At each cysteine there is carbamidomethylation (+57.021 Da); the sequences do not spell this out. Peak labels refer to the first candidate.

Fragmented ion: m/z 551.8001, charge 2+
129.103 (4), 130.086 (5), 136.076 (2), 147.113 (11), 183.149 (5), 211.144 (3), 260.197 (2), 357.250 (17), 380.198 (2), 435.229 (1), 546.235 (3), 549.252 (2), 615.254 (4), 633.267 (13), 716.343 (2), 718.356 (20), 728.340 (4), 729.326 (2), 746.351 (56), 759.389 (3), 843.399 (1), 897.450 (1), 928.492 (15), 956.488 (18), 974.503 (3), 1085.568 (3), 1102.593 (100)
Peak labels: 1102.59 [p] | 746.35 [b6] | 718.36 [a6] | 956.49 [b8] | 357.25 [y3] | 928.49 [a8] | 633.27 [b5] | 147.11 [y1] | 183.15 [internal LP-28] | 130.09 [y1-17] | 129.10 [y1-18] | 615.25 [b5-18] | 728.34 [b6-18] | 211.14 [internal LP] | 546.24 [b4] | 729.33 [b6-17] | 260.20 [y2] | 843.40 [b7]
Match: REMESLPLK [high]
Mods: none; Precursor mass error: +0.4 ppm; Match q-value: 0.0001; Neutral mass: 1101.586 Da; Residues whose order the peaks leave open: R1-E4

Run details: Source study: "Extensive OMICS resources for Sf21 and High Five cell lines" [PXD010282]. Species in the dataset: Spodoptera frugiperda and Trichoplusia ni. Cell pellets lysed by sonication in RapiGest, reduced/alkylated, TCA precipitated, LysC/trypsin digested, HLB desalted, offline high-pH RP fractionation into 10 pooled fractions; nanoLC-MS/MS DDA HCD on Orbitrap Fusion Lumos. Recorded for this sample: strain: High Five; material: cells; extract: tryptic peptides, high pH reversed-phase prefractionated; method: MaxQuant Andromeda peak list, HCD FTMS. The protease used was trypsin. The software merged each recognised isotope cluster into one peak at charge 1.